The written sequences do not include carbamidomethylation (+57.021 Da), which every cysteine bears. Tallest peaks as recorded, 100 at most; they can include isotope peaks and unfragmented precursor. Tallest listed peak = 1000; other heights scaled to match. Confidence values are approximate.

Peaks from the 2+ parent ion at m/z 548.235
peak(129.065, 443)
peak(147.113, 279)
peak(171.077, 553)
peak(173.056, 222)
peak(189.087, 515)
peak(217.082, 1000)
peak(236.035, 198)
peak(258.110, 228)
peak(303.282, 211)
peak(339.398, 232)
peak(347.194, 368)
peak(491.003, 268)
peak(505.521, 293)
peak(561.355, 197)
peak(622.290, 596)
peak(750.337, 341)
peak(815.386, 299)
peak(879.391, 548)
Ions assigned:
m/z 147.11: y1
m/z 347.19: y3
m/z 622.29: y5
m/z 750.34: y6
m/z 879.39: y7
m/z 217.08: b2
m/z 815.39: y7-CH4SO
m/z 189.09: a2
m/z 258.11: int. EQ
Candidate peptides:
- TDEQM(+15.99)QAEK - 0.99
Modified residues: oxidation on M5
Calculated mass: 1094.4550 Da
Explained intensity: 61%
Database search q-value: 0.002
Precursor neutral mass: 1094.455 Da
Order taken from the database: T1-D2, M5-Q6, A7-E8

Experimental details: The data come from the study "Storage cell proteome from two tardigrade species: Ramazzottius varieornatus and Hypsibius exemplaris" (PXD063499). Species listed for the study: Ramazzottius varieornatus and Hypsibius exemplaris. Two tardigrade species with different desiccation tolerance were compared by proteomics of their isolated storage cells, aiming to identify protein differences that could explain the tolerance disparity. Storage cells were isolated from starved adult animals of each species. Sample conditions: material: storage cells; treatment: starved 48 h. Digested with trypsin. Instrument: Orbitrap Exploris 480, HCD.